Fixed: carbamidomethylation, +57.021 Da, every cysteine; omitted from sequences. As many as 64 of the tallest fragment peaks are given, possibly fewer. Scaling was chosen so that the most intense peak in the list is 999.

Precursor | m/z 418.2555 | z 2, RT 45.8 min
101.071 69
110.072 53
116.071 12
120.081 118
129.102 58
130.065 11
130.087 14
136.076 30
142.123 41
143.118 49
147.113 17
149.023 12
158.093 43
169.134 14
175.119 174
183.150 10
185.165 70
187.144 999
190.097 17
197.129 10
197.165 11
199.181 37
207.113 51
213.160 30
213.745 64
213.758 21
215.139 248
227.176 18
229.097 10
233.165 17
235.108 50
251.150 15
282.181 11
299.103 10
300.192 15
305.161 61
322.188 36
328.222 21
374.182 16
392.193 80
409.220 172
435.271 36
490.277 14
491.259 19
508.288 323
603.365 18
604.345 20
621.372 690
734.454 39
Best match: TLLVFSR [45%]; or TILVFSR [45%]
I/L variants: identical fragment masses.
Explained peaks (top candidate): {"a2": 187.144, "y5": 621.372, "y4": 508.288, "b2": 215.139, "y1": 175.119, "y3": 409.220, "immonium F": 120.081, "y3-NH3": 392.193, "LV-CO internal": 185.165, "FS-CO internal": 207.113, "FS internal": 235.108, "y1-NH3": 158.093, "y6": 734.454, "LL-CO internal": 199.181, "LV internal": 213.160, "b3": 328.222, "y5-NH3": 604.345, "y4-NH3": 491.259, "LL internal": 227.176, "y5-H2O": 603.365, "y4-H2O": 490.277, "b2-H2O": 197.129}

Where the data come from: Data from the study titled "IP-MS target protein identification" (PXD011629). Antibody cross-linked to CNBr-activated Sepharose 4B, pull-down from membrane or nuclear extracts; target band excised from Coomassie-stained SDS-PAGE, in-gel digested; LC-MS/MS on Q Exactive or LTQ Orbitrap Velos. Sample details: material: SDS-PAGE gel band of immunoprecipitate; treatment: immunoprecipitation with monoclonal antibody; extract: antibody pull-down, in-gel digest. Proteins were cut into peptides with trypsin. Fragmentation = HCD.